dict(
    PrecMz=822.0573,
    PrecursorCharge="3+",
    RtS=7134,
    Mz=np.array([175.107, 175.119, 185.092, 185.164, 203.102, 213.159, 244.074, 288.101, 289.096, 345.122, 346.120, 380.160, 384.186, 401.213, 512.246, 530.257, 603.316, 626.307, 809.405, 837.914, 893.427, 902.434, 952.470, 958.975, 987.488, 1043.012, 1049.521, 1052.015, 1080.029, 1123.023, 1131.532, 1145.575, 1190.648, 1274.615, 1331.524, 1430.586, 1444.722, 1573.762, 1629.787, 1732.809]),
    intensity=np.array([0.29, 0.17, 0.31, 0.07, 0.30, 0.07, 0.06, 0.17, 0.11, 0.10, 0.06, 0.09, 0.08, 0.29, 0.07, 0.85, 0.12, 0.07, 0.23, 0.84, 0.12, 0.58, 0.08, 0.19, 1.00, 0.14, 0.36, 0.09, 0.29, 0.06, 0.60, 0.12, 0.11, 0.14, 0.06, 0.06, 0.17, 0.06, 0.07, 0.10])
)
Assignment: TTCGQGLEGPWERPPPLDEPER (prob. 99%)
PTMs: none; Chemical formula: C106H162N30O36S; Calculated mass: 2463.1489 Da; Matched intensity: 85%; Bond coverage: 13 of 21
Marked peaks: 175.119 y1, 401.213 y3, 530.257 y4, 952.470 y8, 1049.521 y9, 603.316 y10++, 809.405 y13++, 837.914 y14++, 902.434 y15++, 958.975 y16++, 987.488 y17++, 1080.029 y19++, 1131.532 y20++, 203.102 b2, 384.186 y3-NH3, 512.246 y4-H2O, 893.427 y15-H2O++, 1043.012 y18-NH3++, 1123.023 y20-NH3++, 185.092 b2-H2O, 288.101 b3-H2O, 345.122 b4-H2O, 175.107 a2, 289.096 int(CGQ), 346.120 int(CGQG)

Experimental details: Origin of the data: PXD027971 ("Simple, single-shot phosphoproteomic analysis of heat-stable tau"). Species listed for the study: Macaca mulatta and Rattus norvegicus. The sample: material: dorsolateral prefrontal cortex; time: 25.3 years of age; age group: aged; extract: heat-stable fraction, total lysate (unenriched). Protease: trypsin. Instrument: Q Exactive.